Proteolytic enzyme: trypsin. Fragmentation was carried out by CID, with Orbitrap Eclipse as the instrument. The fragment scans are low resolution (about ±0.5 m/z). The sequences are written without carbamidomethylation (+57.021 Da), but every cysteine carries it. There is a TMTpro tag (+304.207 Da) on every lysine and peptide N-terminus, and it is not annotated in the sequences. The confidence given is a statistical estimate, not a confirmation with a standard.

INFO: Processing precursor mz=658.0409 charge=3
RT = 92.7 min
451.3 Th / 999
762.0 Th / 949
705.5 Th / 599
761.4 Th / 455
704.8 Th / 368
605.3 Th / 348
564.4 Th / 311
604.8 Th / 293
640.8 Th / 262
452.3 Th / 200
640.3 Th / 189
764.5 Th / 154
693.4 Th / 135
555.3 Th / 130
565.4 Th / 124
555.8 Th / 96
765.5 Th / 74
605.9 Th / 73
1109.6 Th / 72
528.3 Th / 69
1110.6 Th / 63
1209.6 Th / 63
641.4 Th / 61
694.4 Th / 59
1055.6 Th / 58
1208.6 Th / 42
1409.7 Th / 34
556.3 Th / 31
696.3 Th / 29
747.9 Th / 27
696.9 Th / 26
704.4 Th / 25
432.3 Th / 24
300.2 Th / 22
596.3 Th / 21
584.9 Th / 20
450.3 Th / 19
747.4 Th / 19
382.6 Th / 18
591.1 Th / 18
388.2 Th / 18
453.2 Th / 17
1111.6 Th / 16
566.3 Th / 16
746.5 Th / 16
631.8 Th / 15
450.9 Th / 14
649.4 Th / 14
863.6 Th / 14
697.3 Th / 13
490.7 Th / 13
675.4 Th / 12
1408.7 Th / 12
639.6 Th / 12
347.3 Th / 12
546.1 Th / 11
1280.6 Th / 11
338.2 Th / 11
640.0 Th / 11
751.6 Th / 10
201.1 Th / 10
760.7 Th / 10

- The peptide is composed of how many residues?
  11 residues long.

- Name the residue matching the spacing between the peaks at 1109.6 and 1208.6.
  The observed gap, 99.0, agrees with the residue mass of valine (V), 99.1.

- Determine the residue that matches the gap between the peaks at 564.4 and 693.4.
  A residue mass of 129.0, that of glutamate (E), matches the observed gap of 129.0.

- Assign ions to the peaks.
  y5 2+ (432.3); y1 (451.3); b6 2+ (555.3); y2 (564.4); b7 2+ (605.3); b8 2+ (640.8); y3 (693.4); y3 iso1 (694.4); y9 2+ (704.4); b10 2+ or y10 2+ (761.4); y4 (764.5); y4 iso1 (765.5); y5 (863.6); b6 (1109.6); b6 iso1 (1110.6); b7 (1208.6); b9 (1408.7)

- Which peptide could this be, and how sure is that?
  FIWDNEVAEIK
ID confidence: 99%

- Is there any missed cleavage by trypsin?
  Missed cleavages: none.

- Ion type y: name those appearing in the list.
  y1, y2, y3, y4, y5 and y9.

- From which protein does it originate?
  Thioredoxin reductase (KY5_4053, A0A291QBI7), residues 199 to 209.

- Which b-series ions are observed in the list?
  b6, b7, b8 and b9.